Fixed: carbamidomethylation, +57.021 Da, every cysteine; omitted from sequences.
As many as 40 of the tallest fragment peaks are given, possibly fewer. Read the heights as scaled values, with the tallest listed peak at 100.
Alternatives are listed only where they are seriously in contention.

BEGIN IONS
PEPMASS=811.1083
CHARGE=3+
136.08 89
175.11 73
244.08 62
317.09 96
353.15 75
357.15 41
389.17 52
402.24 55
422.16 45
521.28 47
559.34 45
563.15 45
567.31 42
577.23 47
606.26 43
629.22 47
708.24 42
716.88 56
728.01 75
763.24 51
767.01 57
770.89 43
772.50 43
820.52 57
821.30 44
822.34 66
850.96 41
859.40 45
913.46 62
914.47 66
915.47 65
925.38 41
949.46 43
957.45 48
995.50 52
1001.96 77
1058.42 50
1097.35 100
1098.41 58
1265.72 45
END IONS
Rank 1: MANLATIGSHAVNGVAALHTELLK, probability 90%
PTMs: none; Molecular formula: C106H179N31O32S; Monoisotopic mass: 2430.3053 Da; Explained intensity: 22%; Backbone bonds with an ion: 5 of 23; Protein match: Alpha-1,4 glucan phosphorylase (Tery_3694, Q10YB9); Position in protein: 442-465; Taxon: Trichodesmium erythraeum; Observed mass: 2430.303 Da; Order taken from the database: M1-N3, A5-G8, S9-V12, N13-V15, A16-K24
Labelled peaks: 175.11 -> a2; 317.09 -> b3; 772.50 -> b8; 859.40 -> b9 or y17++; 995.50 -> y9; 1001.96 -> y20++; 1058.42 -> y21++; 1265.72 -> y12

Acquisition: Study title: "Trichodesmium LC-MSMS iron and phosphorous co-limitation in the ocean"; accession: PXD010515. Taxonomy: Trichodesmium erythraeum IMS101. Conditions of this sample: strain: IMS101. Digestion was done with trypsin. The peptides were measured on Orbitrap Fusion. MS2 resolution: low (0.5 m/z tolerance).